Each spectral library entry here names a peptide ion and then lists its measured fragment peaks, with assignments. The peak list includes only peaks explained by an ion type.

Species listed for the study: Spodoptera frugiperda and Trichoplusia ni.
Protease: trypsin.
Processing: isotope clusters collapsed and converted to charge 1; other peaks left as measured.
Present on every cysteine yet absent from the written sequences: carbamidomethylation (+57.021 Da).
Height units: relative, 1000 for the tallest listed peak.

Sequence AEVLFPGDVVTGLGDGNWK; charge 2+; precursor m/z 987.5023
173.092, 37 a2 / 201.087, 238 b2 / 213.160, 37 int(VL) / 261.161, 26 int(LF) / 270.109, 70 int(PGD) / 272.159, 30 a3 /
300.156, 484 b3 / 369.177, 87 int(PGDV) / 385.244, 57 a4 / 413.240, 129 b4 / 468.245, 48 int(PGDVV) / 504.257, 85 y4 /
676.305, 160 y6 / 846.411, 157 y8 / 947.460, 257 y9 / 1046.530, 164 y10 / 1145.598, 91 y11 / 1260.621, 28 y12 /
1317.651, 93 y13 / 1396.701, 49 y14-H2O / 1414.699, 1000 y14 / 1561.764, 133 y15 / 1674.849, 30 y16
Probability: 99%